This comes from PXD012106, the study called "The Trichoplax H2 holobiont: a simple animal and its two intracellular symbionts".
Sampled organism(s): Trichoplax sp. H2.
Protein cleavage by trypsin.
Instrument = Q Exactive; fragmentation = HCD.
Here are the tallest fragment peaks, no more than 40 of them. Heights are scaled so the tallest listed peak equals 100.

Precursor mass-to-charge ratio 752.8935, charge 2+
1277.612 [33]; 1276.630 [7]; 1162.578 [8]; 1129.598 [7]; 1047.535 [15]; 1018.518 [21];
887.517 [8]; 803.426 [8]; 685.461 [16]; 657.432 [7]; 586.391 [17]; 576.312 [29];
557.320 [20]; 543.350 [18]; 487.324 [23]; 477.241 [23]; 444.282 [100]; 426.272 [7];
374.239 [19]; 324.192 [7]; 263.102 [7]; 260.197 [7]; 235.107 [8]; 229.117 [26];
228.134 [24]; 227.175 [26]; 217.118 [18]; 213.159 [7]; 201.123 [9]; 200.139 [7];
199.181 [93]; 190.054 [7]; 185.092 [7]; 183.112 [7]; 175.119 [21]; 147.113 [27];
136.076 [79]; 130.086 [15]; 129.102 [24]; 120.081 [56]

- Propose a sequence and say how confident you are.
  [-17.0265]-QIVYGSANIVTGGSR
Reliability: 99%

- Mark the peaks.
  Y immonium (136.076), y1 (175.119), b3 (324.192), y5 (477.241), y6 (576.312), y8 (803.426), y11 (1018.518), b11 (1129.598)

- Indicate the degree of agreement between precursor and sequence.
  Using the theoretical m/z of 752.8914, one obtains an error of +2.8 ppm.